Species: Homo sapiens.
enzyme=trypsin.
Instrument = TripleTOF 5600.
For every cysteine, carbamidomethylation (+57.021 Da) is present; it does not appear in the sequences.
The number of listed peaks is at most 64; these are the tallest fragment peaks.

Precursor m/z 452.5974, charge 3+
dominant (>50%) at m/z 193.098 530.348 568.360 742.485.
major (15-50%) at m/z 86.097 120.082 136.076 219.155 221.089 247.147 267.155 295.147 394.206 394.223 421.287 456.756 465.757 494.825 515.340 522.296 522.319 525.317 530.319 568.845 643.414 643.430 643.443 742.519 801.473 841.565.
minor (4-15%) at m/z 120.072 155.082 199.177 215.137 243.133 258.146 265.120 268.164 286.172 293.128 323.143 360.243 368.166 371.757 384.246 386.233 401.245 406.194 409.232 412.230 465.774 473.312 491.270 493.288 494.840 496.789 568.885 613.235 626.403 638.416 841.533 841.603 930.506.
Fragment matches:
* 360.24 = y3
* 473.31 = y4
* 530.35 = y5
* 643.43 = y6
* 742.49 = y7
* 371.76 = y7^2+
* 841.57 = y8
* 421.29 = y8^2+
* 494.83 = y9^2+
* 568.36 = y10^2+
* 221.09 = b2
* 368.17 = b3
* 626.40 = y6-NH3
* 193.10 = a2
* 247.15 = FV internal
* 295.15 = FF internal
* 493.29 = FFVV internal
* 86.10 = immonium L/I
* 120.08 = immonium F
* 136.08 = immonium Y
Candidate peptides:
1. GYFFVVLGIGRK (99%)
Mods: none
Formula: C67H102N16O14
Theoretical neutral mass: 1354.7761 Da
Precursor error: -4.3 ppm
Share of listed intensity explained: 53%
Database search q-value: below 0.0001
Protein match: Collagen alpha-3(VI) chain (COL6A3, P12111)
Position in protein: 2766-2777
Measured neutral mass: 1354.770 Da
Residues the ladder does not order: G1-Y2, G10-K12